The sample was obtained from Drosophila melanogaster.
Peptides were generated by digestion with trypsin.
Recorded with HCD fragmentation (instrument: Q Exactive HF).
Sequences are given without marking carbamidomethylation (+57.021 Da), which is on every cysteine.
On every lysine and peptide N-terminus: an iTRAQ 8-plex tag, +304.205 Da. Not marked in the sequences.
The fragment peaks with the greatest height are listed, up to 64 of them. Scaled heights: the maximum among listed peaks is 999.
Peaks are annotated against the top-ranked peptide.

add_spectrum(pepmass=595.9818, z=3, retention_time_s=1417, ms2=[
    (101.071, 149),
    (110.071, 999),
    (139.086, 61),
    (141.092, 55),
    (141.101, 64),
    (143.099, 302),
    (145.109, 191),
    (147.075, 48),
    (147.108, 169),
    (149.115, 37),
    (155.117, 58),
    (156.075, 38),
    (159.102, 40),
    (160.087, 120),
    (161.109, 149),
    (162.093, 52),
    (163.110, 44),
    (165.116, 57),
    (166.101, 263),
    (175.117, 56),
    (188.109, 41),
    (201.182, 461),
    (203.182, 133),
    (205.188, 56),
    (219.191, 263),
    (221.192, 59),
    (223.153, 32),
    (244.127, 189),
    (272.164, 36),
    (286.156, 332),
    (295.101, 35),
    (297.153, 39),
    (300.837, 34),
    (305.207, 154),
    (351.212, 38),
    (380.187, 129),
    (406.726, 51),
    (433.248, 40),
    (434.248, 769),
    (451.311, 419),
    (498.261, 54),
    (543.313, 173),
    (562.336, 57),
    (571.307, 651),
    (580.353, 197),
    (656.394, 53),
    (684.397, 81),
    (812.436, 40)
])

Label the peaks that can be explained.
101.071 immonium Q; 110.071 immonium H; 286.156 b2++; 305.207 whole tag; 406.726 b4++; 434.248 b1; 451.311 y1; 498.261 b6-H3PO4++; 543.313 a2; 562.336 y2-H2O; 571.307 b2; 580.353 y2; 656.394 a3

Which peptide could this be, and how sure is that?
EHIQNS[Phospho]LEK
Match probability: 99%
Also possible: none close

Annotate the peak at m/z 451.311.
The peak at m/z 451.311 belongs to y1, i.e. the last residue (K), charge 1+.

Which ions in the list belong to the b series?
b1, b2 and b4.